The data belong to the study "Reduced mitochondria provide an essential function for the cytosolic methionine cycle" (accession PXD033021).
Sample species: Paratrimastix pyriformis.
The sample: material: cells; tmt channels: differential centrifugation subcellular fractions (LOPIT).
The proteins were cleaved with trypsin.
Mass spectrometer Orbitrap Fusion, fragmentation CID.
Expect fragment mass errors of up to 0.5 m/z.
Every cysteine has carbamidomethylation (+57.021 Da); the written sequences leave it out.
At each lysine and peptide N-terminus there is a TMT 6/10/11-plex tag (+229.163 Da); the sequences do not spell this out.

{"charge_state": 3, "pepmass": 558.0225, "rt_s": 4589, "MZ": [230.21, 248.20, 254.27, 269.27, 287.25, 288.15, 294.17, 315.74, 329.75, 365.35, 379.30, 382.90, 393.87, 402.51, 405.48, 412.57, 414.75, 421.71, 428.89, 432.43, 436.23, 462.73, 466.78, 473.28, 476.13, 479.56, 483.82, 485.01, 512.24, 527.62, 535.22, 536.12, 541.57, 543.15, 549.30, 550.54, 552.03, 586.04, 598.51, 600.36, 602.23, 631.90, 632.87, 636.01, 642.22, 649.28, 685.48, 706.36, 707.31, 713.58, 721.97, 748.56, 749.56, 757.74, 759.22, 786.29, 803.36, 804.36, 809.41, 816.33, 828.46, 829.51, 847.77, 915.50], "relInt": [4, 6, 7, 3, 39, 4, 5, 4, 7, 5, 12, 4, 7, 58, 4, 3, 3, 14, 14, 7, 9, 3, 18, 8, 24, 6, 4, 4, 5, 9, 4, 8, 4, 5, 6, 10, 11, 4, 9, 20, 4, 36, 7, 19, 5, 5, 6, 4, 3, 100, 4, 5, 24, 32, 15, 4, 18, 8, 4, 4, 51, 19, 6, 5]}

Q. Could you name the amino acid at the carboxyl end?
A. It is arginine (R).

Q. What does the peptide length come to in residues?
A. 11 residues long.

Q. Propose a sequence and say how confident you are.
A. KAVVTLEAVQR
Confidence in the match: 0.99

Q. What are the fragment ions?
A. 379.30 is b3^2+ | 402.51 is y3 | 428.89 is b4^2+ | 479.56 is b5^2+ | 536.12 is b6^2+ | 600.36 is b7^2+ | 636.01 is b8^2+ | 749.56 is b10^2+ | 757.74 is b3

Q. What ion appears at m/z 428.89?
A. Assignment for m/z 428.89: b4^2+, i.e. the first 4 residues (KAVV), charge 2+.

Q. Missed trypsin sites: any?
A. Total missed: 1 (after K1).